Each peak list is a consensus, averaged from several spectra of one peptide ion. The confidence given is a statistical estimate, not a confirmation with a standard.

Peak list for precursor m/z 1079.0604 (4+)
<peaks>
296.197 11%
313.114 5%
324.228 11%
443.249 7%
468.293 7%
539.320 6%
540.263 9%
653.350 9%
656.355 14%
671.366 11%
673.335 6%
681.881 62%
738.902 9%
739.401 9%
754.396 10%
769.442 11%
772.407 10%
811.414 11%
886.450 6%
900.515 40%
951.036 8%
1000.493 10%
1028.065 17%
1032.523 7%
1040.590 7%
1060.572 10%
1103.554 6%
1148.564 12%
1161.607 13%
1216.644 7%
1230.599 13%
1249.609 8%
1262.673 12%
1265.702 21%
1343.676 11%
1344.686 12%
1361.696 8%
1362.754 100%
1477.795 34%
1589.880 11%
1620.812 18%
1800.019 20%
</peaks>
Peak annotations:
- b3-H2O, 296.197
- int. PII, 324.228
- b4, 443.249
- y4, 468.293
- b5-H2O, 540.263
- b6-H2O, 653.350
- y6, 656.355
- b6, 671.366
- y13 2+, 681.881
- y14 2+, 738.902
- y14 2+ isotope, 739.401
- b7-H2O, 754.396
- y7, 769.442
- b7, 772.407
- b8-H2O, 811.414
- b9, 886.450
- y17 2+, 900.515
- y18 2+, 951.036
- b10, 1000.493
- y10, 1040.590
- b12-H2O, 1230.599
- y12, 1265.702
- b13-H2O, 1343.676
- b13-H2O isotope, 1344.686
- b13, 1361.696
- y13, 1362.754
- y15, 1589.880
- y17, 1800.019
Plausible peptides: {"LTVEDLTGGNFTITN[+0.9840]GGVFGSLMSTPIINPPQSAILGMHAIK": 0.90}
Modified residues: deamidation on N15; Elemental formula: C192H310N48O60S2; Bond coverage: 16 of 41

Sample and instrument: Origin (species): Escherichia coli. Acquired with HCD fragmentation.